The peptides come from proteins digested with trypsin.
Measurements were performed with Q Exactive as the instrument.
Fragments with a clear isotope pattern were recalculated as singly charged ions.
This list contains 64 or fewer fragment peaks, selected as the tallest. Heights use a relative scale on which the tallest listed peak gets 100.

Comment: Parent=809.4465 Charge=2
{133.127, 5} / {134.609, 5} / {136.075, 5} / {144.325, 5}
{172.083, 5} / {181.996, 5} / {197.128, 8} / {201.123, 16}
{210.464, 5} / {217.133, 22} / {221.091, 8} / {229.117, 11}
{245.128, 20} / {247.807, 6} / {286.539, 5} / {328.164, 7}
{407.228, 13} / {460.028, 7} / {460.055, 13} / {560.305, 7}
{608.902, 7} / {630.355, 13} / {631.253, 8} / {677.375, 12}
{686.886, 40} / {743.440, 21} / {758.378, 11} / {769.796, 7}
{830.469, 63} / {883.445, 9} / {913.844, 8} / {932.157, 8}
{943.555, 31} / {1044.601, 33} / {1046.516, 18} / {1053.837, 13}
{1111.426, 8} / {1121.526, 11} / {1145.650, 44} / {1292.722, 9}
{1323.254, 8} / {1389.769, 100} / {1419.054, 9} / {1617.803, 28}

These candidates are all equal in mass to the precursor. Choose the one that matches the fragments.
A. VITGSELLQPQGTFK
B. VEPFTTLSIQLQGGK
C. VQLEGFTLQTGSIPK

B, namely VEPFTTLSIQLQGGK.

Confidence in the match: 0.99
Peaks accounted for:
ion	m/z
a2	201.123
internal PF-28	217.133
b2	229.117
internal PF	245.128
y8-17^2	407.228
internal PFTTL	560.305
y6	630.355
y7	743.440
y8	830.469
y9	943.555
y10	1044.601
y11	1145.650
y12	1292.722
y13	1389.769